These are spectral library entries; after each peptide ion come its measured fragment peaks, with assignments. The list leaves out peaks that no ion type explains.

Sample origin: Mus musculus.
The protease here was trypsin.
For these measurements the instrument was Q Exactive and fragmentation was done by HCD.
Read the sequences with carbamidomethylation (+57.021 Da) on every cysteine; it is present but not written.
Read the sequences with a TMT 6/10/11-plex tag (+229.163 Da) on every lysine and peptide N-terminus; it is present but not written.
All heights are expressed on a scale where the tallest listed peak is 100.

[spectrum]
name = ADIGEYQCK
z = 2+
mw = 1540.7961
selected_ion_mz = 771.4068
# m/z	int	annotation
136.0758	10	imm Y
230.1704	100	intact tag
273.2124	15	a1
301.2074	21	b1
376.2758	23	y1
416.2345	97	b2
501.3237	4	a3
529.3187	11	b3
536.3069	19	y2
586.3401	9	b4
647.3384	4	y3-NH3
664.3653	8	y3
687.3895	5	a5
715.3829	22	b5
827.4276	8	y4
850.4499	5	a6
878.4462	6	b6
1006.5074	7	b7
1013.4935	11	y6
1126.5723	8	y7
ID confidence: 99%